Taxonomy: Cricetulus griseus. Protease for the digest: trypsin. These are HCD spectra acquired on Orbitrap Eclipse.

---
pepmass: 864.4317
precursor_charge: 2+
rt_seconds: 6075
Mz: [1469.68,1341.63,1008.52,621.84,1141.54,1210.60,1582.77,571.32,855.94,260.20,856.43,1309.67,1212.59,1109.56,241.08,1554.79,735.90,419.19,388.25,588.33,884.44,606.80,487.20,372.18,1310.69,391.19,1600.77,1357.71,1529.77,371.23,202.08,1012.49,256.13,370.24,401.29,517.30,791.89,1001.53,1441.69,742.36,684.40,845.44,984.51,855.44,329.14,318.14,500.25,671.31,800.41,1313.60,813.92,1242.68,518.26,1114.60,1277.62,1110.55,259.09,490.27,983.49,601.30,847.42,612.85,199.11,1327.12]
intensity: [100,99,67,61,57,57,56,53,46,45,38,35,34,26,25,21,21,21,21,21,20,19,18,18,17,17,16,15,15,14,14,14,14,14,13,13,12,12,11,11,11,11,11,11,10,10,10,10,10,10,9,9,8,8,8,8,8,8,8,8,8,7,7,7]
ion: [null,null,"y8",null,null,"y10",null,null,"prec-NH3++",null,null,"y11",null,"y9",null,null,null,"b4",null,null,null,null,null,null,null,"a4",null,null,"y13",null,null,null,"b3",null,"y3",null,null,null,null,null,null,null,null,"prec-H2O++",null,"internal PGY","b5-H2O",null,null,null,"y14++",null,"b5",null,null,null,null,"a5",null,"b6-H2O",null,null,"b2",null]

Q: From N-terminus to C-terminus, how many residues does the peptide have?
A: Residue count: 15.

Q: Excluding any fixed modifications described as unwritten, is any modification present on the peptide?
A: No reportable modification.

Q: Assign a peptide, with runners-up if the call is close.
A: TPGYVTTPYTMDLLR
Confidence in the match: almost certain, 99%

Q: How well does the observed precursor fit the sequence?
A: Calculated m/z: 864.4373; error: -6.5 ppm.

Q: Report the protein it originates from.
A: Glutamine--tRNA ligase (H671_4g13282, A0A061I7C5), residues 259 to 273 (shared; other genes: 1).

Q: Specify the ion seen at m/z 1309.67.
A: The peak at m/z 1309.67 is the ion y11, which here means the last 11 residues (VTTPYTMDLLR), charge 1+.